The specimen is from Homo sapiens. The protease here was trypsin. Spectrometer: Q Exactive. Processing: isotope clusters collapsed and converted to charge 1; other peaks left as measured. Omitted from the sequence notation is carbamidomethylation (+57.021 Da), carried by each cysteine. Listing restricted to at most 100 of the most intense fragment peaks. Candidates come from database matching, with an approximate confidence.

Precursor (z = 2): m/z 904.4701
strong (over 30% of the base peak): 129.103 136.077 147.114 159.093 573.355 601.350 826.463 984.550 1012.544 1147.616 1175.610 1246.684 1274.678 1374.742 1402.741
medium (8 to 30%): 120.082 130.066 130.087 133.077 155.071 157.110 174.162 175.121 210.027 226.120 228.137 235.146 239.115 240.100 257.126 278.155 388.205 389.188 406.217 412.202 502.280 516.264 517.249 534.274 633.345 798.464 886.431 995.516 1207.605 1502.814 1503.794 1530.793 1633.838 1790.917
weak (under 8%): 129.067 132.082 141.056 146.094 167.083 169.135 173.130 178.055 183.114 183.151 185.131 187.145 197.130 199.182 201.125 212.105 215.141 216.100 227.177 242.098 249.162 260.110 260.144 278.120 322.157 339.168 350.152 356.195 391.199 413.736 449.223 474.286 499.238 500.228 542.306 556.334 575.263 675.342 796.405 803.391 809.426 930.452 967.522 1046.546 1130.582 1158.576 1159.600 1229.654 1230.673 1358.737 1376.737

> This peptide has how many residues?
14 residues in total.

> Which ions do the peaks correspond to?
imm. F at 120.082 | y1-H2O at 129.103 | y1-NH3 at 130.087 | imm. Y at 136.077 | y1 at 147.114 | imm. W at 159.093 | internal VP-CO at 169.135 | internal VP at 197.130 | internal PQ at 226.120 | internal VQ at 228.137 | internal QQ at 257.126 | internal QM at 260.110 | y2-H2O at 260.144 | y2 at 278.155 | internal WY-CO at 322.157 | internal WY at 350.152 | internal VQQ at 356.195 | y3-H2O at 388.205 | y3-NH3 at 389.188 | internal YVQ at 391.199 | y3 at 406.217 | internal PQW at 412.202 | b7^2 at 413.736 | internal WYV at 449.223 | a4 at 474.286 | b4 at 502.280 | y4-H2O at 516.264 | y4-NH3 at 517.249 | y4 at 534.274 | a5 at 573.355 | internal PQWY at 575.263 | b5 at 601.350 | y5 at 633.345 | y6 at 796.405 | a7 at 798.464 | b7 at 826.463 | a8 at 984.550 | b8-NH3 at 995.516 | b8 at 1012.544 | a9 at 1147.616 | b9-NH3 at 1158.576 | b9 at 1175.610 | y9 at 1207.605 | a10 at 1246.684 | b10 at 1274.678 | a11 at 1374.742 | b11 at 1402.741 | b12 at 1530.793 | y13-H2O at 1633.838

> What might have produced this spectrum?
* RPTFVPQWYVQQMK [99%]

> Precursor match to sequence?
The calculated m/z comes out at 904.4692, for an error of +0.9 ppm.

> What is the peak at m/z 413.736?
The peak at m/z 413.736 comes from b7^2, that is, the first 7 residues (RPTFVPQ), charge 2+.

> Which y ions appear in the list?
y1, y2, y3, y4, y5, y6 and y9.

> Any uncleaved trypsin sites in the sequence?
No.